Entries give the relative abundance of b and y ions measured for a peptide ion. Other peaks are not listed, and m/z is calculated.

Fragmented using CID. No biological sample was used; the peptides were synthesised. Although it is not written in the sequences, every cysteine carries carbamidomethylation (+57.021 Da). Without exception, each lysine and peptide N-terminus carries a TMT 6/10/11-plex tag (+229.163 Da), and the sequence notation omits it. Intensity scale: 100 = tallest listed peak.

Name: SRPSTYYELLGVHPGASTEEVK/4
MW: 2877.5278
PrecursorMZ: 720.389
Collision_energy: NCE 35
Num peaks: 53
329.198 2 b4 2+
376.276 26 y1
379.722 2 b5 2+
473.303 4 b2
475.344 17 y2
496.777 1 y7 2+
525.287 5 y8 2+
542.785 7 b7 2+
555.984 10 y14 3+
570.356 3 b3
573.814 100 y9 2+
578.312 24 b13 3+
604.387 26 y3
607.306 18 b8 2+
610.663 6 b14 3+
629.670 28 b15 3+
642.343 6 y10 2+
653.353 37 y16 3+
657.388 2 b4
663.848 27 b9 2+
682.360 15 b17 3+
691.878 7 y11 2+
707.707 12 y17 3+
733.429 15 y4
741.390 2 y18 3+
748.901 81 b11 2+
758.436 2 b5
759.057 17 b19 3+
770.400 5 y19 3+
776.930 5 y13 2+
798.435 88 b12 2+
802.751 38 y20 3+
833.472 3 y14 2+
834.477 19 y5
835.094 19 b21 3+
854.785 1 y21 3+
866.965 81 b13 2+
897.994 2 y15 2+
915.491 7 b14 2+
921.499 18 b6
979.520 2 b16 2+
992.546 7 y7
1049.568 10 y8
1061.057 1 y17 2+
1084.562 1 b7
1111.581 1 y18 2+
1146.620 20 y9
1202.603 2 b20 2+
1203.623 2 y20 2+
1281.674 3 y21 2+
1283.679 2 y10
1326.689 1 b9
1595.863 7 b12

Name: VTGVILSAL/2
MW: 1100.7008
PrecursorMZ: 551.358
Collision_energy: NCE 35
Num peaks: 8
203.139 17 y2
290.171 33 y3
403.255 33 y4
516.339 17 y5
586.376 33 b4
699.460 67 b5
812.544 100 b6
899.576 50 b7

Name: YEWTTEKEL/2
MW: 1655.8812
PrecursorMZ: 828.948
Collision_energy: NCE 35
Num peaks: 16
393.234 24 b1
475.274 2 y6 2+
522.276 61 b2
568.313 3 y7 2+
618.402 49 y3
698.879 81 b7 2+
708.355 36 b3
747.445 15 y4
763.401 100 b8 2+
809.403 15 b4
848.493 19 y5
910.451 8 b5
949.540 41 y6
1039.493 31 b6
1135.620 63 y7
1264.662 34 y8

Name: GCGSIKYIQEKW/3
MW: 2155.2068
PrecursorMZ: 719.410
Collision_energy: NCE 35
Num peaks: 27
287.192 5 b1
447.222 9 b2
504.244 5 b3
531.312 66 b6 2+
548.305 2 y6 2+
562.355 52 y2
591.276 16 b4
612.844 84 b7 2+
669.386 98 b8 2+
691.398 48 y3
704.360 100 b5
726.934 18 y7 2+
733.416 39 b9 2+
783.476 25 y8 2+
797.937 75 b10 2+
819.456 64 y4
826.992 14 y9 2+
855.503 14 y10 2+
932.540 36 y5
935.518 23 y11 2+
976.566 14 b11 2+
1061.618 5 b6
1095.604 25 y6
1224.681 5 b7
1337.765 5 b8
1452.861 2 y7
1465.824 2 b9

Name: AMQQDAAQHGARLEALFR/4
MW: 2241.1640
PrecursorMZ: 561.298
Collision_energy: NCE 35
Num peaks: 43
175.119 3 y1
301.207 10 b1
302.184 3 y7 3+
318.179 2 y5 2+
322.187 2 y2
374.721 1 y6 2+
390.556 23 y10 3+
432.248 50 b2
433.242 17 y11 3+
435.271 3 y3
452.772 5 y7 2+
456.921 13 y12 3+
480.600 83 y13 3+
488.290 7 y8 2+
498.919 12 b12 3+
506.309 9 y4
516.801 62 y9 2+
518.943 8 y14 3+
536.614 18 b13 3+
579.628 9 b14 3+
585.331 52 y10 2+
603.307 8 b15 3+
604.315 6 y16 3+
605.795 6 b9 2+
634.306 7 b10 2+
635.351 7 y5
641.002 19 b16 3+
647.995 6 y17 3+
649.360 59 y11 2+
669.825 5 b11 2+
684.878 100 y12 2+
688.365 9 b4
690.025 11 b17 3+
720.397 70 y13 2+
747.875 3 b12 2+
748.435 6 y6
777.910 72 y14 2+
803.392 31 b5
804.417 11 b13 2+
841.940 20 y15 2+
874.429 8 b6
945.466 4 b7
1073.525 5 b8